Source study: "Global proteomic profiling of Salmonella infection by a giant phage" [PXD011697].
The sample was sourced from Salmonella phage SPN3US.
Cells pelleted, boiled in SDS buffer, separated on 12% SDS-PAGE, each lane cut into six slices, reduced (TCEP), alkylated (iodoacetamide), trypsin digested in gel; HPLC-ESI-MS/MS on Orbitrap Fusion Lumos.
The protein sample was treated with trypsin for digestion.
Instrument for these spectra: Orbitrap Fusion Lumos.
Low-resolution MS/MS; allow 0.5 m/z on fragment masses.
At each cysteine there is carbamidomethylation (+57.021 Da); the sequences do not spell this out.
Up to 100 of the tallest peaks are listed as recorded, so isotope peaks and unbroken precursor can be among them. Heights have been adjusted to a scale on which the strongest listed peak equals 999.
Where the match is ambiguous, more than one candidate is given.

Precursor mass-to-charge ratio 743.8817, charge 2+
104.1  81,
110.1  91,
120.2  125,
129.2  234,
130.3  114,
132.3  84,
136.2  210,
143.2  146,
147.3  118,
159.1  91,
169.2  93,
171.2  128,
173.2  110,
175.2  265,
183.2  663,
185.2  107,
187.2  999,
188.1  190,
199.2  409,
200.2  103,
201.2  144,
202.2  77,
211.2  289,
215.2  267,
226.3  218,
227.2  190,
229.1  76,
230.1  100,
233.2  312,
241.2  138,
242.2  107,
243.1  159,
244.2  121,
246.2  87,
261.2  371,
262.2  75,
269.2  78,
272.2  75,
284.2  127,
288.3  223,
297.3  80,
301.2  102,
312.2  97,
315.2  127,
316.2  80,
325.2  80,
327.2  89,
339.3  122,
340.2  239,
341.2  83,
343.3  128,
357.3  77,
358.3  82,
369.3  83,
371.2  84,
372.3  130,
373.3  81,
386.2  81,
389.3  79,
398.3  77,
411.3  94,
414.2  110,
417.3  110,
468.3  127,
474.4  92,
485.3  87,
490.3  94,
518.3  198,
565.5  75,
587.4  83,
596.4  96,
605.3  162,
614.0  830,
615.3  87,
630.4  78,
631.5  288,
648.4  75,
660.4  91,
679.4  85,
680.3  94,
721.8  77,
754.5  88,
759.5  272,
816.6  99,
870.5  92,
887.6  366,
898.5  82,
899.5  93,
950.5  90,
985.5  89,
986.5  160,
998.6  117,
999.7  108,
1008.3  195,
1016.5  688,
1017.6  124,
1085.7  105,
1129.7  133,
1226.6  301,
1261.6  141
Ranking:
- MEPIEQQLTELR [99%]
Chemical formula: C63H107N17O22S
Theoretical neutral mass: 1485.7497 Da
Precursor mass error: -0.6 ppm
Cleavages seen: 10 of 11
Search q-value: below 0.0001
Measured neutral mass: 1485.749 Da
Order not shown by the fragments: M1-E2
Explained peaks: 614.0 is y10++; 1016.5 is y8; 261.2 is b2; 887.6 is y7; 233.2 is a2; 1226.6 is y10; 631.5 is y5; 759.5 is y6; 175.2 is y1; 340.2 is b3-H2O; 288.3 is y2; 518.3 is y4; 243.1 is b2-H2O; 1129.7 is y9; 1017.6 is y8 iso1; 417.3 is y3; 358.3 is b3; 565.5 is y9++